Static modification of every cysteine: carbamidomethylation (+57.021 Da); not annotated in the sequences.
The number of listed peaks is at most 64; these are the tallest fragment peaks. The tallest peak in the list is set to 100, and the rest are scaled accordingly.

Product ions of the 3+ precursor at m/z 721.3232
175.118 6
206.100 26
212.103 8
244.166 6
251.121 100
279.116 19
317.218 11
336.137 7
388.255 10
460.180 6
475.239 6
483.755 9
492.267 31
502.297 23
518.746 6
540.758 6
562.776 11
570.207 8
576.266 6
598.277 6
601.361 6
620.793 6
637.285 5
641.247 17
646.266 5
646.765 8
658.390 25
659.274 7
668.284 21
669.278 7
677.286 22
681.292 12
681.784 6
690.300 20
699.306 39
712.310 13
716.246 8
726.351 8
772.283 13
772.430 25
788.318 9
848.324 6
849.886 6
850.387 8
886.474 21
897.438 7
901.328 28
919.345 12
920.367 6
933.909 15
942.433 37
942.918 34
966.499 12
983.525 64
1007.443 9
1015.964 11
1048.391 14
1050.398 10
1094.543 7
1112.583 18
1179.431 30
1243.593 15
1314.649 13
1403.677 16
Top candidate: MFGQSCHAMEPNNGVNAGIK
Assignment confidence: 99%
Modifications: only the fixed ones; Elemental formula: C89H140N28O29S3; Backbone bonds with an ion: 16 of 19; Protein: Dipeptidase PepV (BATR1942_12795, A0ABN3ZEQ4); Organism: Bacillus atrophaeus; Measured neutral mass: 2160.948 Da; Order not shown by the fragments: S5-C6, G18-K20
Interpreted peaks: internal-PN at 212.103; a2 at 251.121; b2 at 279.116; y3 at 317.218; b3 at 336.137; y4 at 388.255; b8^2 at 460.180; y10-NH3^2 at 483.755; y10^2 at 492.267; y5 at 502.297; y6 at 601.361; y7 at 658.390; y14^2 at 726.351; b14-H2O^2 at 772.283; y8 at 772.430; b7 at 848.324; y16^2 at 849.886; y16^2 13C at 850.387; y9 at 886.474; b8-H2O at 901.328; b8 at 919.345; y18-NH3^2 at 933.909; y18^2 at 942.433; y10-NH3 at 966.499; y10 at 983.525; y19-NH3^2 at 1007.443; y19^2 at 1015.964; b9 at 1050.398; y11-H2O at 1094.543; y11 at 1112.583; b10 at 1179.431; y12 at 1243.593; y13 at 1314.649

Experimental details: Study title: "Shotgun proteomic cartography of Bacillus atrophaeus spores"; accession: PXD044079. Material from Bacillus atrophaeus ATCC 9372 was analysed. Conditions of this sample: strain: ATCC 9372; material: spores; extract: SDS-PAGE single band, trypsin digest. Protein digestion was performed with trypsin. The instrument was Q Exactive HF.